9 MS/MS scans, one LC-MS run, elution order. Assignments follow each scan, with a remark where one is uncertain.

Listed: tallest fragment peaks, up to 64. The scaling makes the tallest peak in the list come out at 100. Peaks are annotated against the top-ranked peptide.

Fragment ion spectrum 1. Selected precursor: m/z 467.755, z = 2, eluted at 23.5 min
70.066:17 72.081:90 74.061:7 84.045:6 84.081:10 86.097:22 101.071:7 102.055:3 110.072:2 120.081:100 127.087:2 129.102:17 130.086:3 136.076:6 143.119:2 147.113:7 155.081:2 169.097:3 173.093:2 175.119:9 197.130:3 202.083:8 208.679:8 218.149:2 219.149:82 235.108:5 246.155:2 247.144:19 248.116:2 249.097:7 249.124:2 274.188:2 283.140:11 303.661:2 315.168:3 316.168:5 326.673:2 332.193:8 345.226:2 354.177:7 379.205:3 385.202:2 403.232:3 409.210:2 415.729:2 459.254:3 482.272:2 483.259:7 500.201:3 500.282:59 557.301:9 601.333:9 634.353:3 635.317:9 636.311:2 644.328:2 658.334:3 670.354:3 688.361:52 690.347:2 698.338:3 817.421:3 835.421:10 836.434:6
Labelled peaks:
| m/z | ion |
|---|---|
| 147.11 | y1 |
| 218.15 | y2 |
| 332.19 | y3 |
| 403.23 | y4 |
| 500.28 | y5 |
| 601.33 | y6 |
| 688.36 | y7 |
| 835.42 | y8 |
| 247.14 | b2 |
| 129.10 | y1-18 |
| 130.09 | y1-17 |
| 315.17 | y3-17 |
| 483.26 | y5-17 |
| 670.35 | y7-18 |
| 817.42 | y8-18 |
| 409.21 | y8-18^2+ |
| 316.17 | b3-18 |
| 219.15 | a2 |
| 169.10 | int(PA) |
| 235.11 | int(FS) |
| 283.14 | int(PAN) |
| 354.18 | int(PANA) |
| 70.07 | imm(P) |
| 72.08 | imm(V) |
| 74.06 | imm(T) |
| 84.08 | imm(K-17) |
| 120.08 | imm(F) |
Putative IDs:
1) VFSTPANAK | very strong
Calculated mass: 933.4920 Da
Cleavages seen: 8 of 8
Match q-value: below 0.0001

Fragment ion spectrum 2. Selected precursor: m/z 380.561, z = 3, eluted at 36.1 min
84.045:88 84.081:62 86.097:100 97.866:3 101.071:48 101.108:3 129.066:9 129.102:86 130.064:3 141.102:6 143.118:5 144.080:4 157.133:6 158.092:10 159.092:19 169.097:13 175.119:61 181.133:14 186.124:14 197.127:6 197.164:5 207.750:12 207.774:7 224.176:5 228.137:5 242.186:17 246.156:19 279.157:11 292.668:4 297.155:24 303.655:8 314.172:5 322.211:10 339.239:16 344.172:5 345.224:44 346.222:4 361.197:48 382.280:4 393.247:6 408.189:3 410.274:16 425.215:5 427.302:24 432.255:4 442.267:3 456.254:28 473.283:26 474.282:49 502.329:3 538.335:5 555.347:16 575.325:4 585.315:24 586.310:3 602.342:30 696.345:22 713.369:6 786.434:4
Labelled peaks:
| m/z | ion |
|---|---|
| 175.12 | y1 |
| 361.20 | y2 |
| 474.28 | y3 |
| 602.34 | y4 |
| 242.19 | b2 |
| 339.24 | b3 |
| 410.27 | b4 |
| 538.34 | b5 |
| 158.09 | y1-17 |
| 344.17 | y2-17 |
| 585.32 | y4-17 |
| 713.37 | y5-17 |
| 224.18 | b2-18 |
| 322.21 | b3-17 |
| 393.25 | b4-17 |
| 197.13 | b4-17^2+ |
| 101.11 | a1 |
| 382.28 | a4 |
| 141.10 | int(PA-28) |
| 169.10 | int(PA) |
| 297.16 | int(PAQ) |
| 425.22 | int(PAQQ) |
| 84.05 | imm(Q-17) |
| 84.08 | imm(K-17) |
| 86.10 | imm(L/I) |
| 101.07 | imm(Q) |
| 159.09 | imm(W) |
Putative IDs:
1) KIPAQQLWR | very strong
Calculated mass: 1138.6611 Da
Cleavages seen: 7 of 8
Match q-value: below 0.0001

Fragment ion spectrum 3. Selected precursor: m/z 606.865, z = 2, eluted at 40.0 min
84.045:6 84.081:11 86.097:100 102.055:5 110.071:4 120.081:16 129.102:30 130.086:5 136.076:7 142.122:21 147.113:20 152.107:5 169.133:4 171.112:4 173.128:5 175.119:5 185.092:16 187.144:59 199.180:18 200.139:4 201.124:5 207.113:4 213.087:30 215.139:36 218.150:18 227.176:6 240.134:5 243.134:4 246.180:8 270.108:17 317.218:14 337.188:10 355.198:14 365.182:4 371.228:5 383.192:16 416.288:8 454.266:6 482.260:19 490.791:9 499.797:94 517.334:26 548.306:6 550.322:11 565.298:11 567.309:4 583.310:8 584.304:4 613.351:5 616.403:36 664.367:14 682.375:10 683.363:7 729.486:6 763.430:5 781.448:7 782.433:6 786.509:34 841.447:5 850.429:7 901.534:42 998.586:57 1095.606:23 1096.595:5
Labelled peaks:
| m/z | ion |
|---|---|
| 147.11 | y1 |
| 218.15 | y2 |
| 317.22 | y3 |
| 416.29 | y4 |
| 517.33 | y5 |
| 616.40 | y6 |
| 729.49 | y7 |
| 786.51 | y8 |
| 901.53 | y9 |
| 998.59 | y10 |
| 499.80 | y10^2+ |
| 550.32 | y11^2+ |
| 215.14 | b2 |
| 129.10 | y1-18 |
| 130.09 | y1-17 |
| 200.14 | y2-18 |
| 201.12 | y2-17 |
| 490.79 | y10-18^2+ |
| 187.14 | a2 |
| 171.11 | int(GL) |
| 185.09 | int(PD-28) |
| 213.09 | int(PD) |
| 270.11 | int(PDG) |
| 371.23 | int(GLVT) |
| 383.19 | int(PDGL) |
| 482.26 | int(PDGLV) |
| 583.31 | int(PDGLVT) |
| 84.08 | imm(K-17) |
| 86.10 | imm(L/I) |
Putative IDs:
1) ITPDGLVTVVAK | very strong
Calculated mass: 1211.7125 Da
Cleavages seen: 11 of 11
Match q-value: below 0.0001

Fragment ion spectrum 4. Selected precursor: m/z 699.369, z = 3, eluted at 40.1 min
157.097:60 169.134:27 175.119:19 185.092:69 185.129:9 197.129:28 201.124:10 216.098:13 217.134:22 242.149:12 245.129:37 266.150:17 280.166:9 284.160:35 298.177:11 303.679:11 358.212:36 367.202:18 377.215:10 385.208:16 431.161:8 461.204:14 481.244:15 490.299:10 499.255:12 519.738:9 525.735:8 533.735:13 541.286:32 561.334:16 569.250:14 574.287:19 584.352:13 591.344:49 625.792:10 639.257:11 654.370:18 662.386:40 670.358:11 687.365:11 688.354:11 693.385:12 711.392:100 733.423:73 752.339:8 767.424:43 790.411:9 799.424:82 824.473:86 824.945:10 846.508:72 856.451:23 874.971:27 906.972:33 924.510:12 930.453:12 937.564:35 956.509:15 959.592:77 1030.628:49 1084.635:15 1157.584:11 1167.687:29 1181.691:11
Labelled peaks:
| m/z | ion |
|---|---|
| 175.12 | y1 |
| 377.22 | y3 |
| 490.30 | y4 |
| 561.33 | y5 |
| 662.39 | y6 |
| 733.42 | y7 |
| 846.51 | y8 |
| 959.59 | y9 |
| 1030.63 | y10 |
| 1167.69 | y11 |
| 584.35 | y11^2+ |
| 693.39 | y13^2+ |
| 799.42 | y15^2+ |
| 856.45 | y16^2+ |
| 906.97 | y17^2+ |
| 956.51 | y18^2+ |
| 670.36 | y19^3+ |
| 185.09 | b2 |
| 284.16 | b3 |
| 385.21 | b4 |
| 499.26 | b5 |
| 533.74 | b10^2+ |
| 569.25 | b11^2+ |
| 625.79 | b12^2+ |
| 358.21 | y7-18^2+ |
| 767.42 | y15-64^2+ |
| 790.41 | y15-18^2+ |
| 874.97 | y17-64^2+ |
| 924.51 | y18-64^2+ |
| 266.15 | b3-18 |
| 367.20 | b4-18 |
| 481.24 | b5-18 |
| 157.10 | a2 |
| 169.13 | int(PV-28) |
| 185.13 | int(AL) |
| 197.13 | int(PV) |
| 201.12 | int(VT) |
| 216.10 | int(TN) |
| 280.17 | int(PVT-18) |
| 298.18 | int(PVT) |
| 431.16 | int(PDAM[Oxidation]) |
| 639.26 | int(PDAM[Oxidation]HA) |
Putative IDs:
1) SPVTNPDAM[Oxidation]HALLATALTTR | very strong
Calculated mass: 2095.0732 Da
Cleavages seen: 16 of 19
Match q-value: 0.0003

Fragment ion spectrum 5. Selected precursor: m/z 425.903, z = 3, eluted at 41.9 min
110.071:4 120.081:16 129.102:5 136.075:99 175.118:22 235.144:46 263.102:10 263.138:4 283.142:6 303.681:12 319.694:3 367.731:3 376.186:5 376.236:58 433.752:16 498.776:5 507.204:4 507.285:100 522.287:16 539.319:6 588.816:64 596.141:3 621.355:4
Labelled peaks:
| m/z | ion |
|---|---|
| 175.12 | y1 |
| 539.32 | y4 |
| 319.69 | y5^2+ |
| 376.24 | y6^2+ |
| 433.75 | y7^2+ |
| 507.29 | y8^2+ |
| 588.82 | y9^2+ |
| 263.14 | b2 |
| 522.29 | y4-17 |
| 621.36 | y5-17 |
| 498.78 | y8-17^2+ |
| 235.14 | a2 |
| 263.10 | int(FD) |
| 376.19 | int(FDL) |
| 110.07 | imm(H) |
| 120.08 | imm(F) |
| 136.08 | imm(Y) |
Putative IDs:
1) VYFDLVAHRR | very strong
Calculated mass: 1274.6884 Da
Cleavages seen: 7 of 9
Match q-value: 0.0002

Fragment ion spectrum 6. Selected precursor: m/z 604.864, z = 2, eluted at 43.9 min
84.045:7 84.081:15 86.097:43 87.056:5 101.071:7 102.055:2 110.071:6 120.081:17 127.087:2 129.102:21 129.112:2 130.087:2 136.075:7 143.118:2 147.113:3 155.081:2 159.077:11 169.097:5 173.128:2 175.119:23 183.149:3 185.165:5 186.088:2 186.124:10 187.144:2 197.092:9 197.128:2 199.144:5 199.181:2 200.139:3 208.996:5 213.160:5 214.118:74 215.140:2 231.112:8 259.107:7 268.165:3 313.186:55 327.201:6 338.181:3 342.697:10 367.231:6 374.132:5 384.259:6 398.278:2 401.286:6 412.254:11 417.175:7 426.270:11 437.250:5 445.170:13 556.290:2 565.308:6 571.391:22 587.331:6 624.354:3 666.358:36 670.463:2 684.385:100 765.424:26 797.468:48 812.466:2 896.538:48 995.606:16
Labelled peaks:
| m/z | ion |
|---|---|
| 175.12 | y1 |
| 587.33 | y5 |
| 684.39 | y6 |
| 342.70 | y6^2+ |
| 797.47 | y7 |
| 896.54 | y8 |
| 995.61 | y9 |
| 214.12 | b2 |
| 313.19 | b3 |
| 412.25 | b4 |
| 197.09 | b2-17 |
| 186.12 | a2 |
| 384.26 | a4 |
| 185.17 | int(VL-28) |
| 199.14 | int(VV) |
| 213.16 | int(VL) |
| 426.27 | int(NVVL) |
| 86.10 | imm(L/I) |
| 87.06 | imm(N) |
| 129.11 | imm(R) |
Putative IDs:
1) VNVVLPPIAMR | very strong
Calculated mass: 1207.7111 Da
Cleavages seen: 6 of 10
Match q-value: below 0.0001

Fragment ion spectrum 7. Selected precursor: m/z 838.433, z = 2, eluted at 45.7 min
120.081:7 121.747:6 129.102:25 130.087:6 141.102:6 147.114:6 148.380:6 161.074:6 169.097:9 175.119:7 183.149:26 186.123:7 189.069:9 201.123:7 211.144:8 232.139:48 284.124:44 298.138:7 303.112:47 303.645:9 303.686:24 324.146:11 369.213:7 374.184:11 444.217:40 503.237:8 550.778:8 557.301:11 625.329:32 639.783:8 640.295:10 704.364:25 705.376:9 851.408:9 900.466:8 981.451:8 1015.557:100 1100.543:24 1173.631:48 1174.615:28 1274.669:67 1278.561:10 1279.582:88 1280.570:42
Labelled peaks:
| m/z | ion |
|---|---|
| 175.12 | y1 |
| 232.14 | y2 |
| 444.22 | y4 |
| 557.30 | y5 |
| 704.36 | y6 |
| 1015.56 | y9 |
| 1173.63 | y11 |
| 1274.67 | y12 |
| 189.07 | b2 |
| 303.11 | b3 |
| 503.24 | b5 |
| 161.07 | a2 |
| 183.15 | int(LP-28) |
| 201.12 | int(VT) |
| 211.14 | int(LP) |
| 120.08 | imm(F) |
Putative IDs:
1) GMNVTGTPTIFLPDGR | very strong
Calculated mass: 1674.8399 Da
Cleavages seen: 10 of 15
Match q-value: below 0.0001

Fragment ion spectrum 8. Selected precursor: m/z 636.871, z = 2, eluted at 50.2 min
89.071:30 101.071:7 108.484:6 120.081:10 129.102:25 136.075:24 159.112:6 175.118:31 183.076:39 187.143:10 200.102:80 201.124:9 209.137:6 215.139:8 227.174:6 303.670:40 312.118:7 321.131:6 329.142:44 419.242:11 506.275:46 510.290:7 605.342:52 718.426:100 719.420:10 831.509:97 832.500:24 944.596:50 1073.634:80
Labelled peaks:
| m/z | ion |
|---|---|
| 175.12 | y1 |
| 419.24 | y3 |
| 506.28 | y4 |
| 605.34 | y5 |
| 718.43 | y6 |
| 831.51 | y7 |
| 944.60 | y8 |
| 1073.63 | y9 |
| 200.10 | b2 |
| 329.14 | b3 |
| 183.08 | b2-17 |
| 312.12 | b3-17 |
| 227.17 | int(LL) |
| 101.07 | imm(Q) |
Putative IDs:
1) AQELLIVSMIR | weak
2) AQELLLVSMIR | weak
Mass alone cannot separate the I and L versions.

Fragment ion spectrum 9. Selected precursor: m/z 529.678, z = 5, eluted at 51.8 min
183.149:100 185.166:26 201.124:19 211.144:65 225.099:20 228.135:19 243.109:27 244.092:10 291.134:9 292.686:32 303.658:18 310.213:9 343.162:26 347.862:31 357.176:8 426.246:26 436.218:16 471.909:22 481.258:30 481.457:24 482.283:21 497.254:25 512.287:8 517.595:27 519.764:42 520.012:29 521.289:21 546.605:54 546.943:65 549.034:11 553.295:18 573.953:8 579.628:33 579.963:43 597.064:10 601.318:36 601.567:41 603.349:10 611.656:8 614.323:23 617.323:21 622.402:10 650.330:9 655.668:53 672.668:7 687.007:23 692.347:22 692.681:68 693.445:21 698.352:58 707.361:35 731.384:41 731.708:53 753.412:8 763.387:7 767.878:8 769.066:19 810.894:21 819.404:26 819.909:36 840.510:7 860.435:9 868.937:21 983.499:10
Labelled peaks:
| m/z | ion |
|---|---|
| 292.69 | y5^2+ |
| 521.29 | y8^2+ |
| 347.86 | y8^3+ |
| 614.32 | y10^2+ |
| 707.36 | y11^2+ |
| 471.91 | y11^3+ |
| 517.60 | y12^3+ |
| 819.40 | y13^2+ |
| 546.61 | y13^3+ |
| 868.94 | y14^2+ |
| 579.63 | y14^3+ |
| 617.32 | y15^3+ |
| 655.67 | y16^3+ |
| 698.35 | y17^3+ |
| 769.07 | y19^3+ |
| 481.26 | y20^5+ |
| 243.11 | b3 |
| 512.29 | y8-18^2+ |
| 810.89 | y13-17^2+ |
| 860.44 | y14-17^2+ |
| 225.10 | b3-18 |
| 436.22 | b5-17 |
| 310.21 | int(PLV) |
| 343.16 | int(VQD) |
| 357.18 | int(QDI) |
| 553.30 | int(PLVQD) |
| 481.46 | y20^5+ isotope |
| 546.94 | y13^3+ isotope |
| 579.96 | y14^3+ isotope |
| 819.91 | y13^2+ isotope |
Putative IDs:
1) AGNPLVQDIVSHWGEWRDGVPRR | very strong
Calculated mass: 2643.3419 Da
Cleavages seen: 12 of 22
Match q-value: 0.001

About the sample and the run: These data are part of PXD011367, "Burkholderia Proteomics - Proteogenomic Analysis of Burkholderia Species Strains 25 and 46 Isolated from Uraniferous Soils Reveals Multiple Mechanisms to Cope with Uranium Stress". Material from Burkholderia sp. H5.7(2011) was analysed. Two Burkholderia strains isolated from uranium-contaminated soil were grown in microcosms with or without uranyl nitrate to study how they cope with uranium stress. Cell proteomes from treated and untreated cultures at day 1, the time of maximum uranium depletion, were compared by label-free shotgun proteomics alongside genome sequencing. Conditions of this sample: strain: SRS-46; genome: SAMN08567954; material: cells; treatment: uranyl nitrate; dose: 1000 µM uranium; time: 1 day; medium: 4 M medium with 0.04% yeast extract. The proteins underwent trypsin digestion. The spectra were recorded on Q Exactive.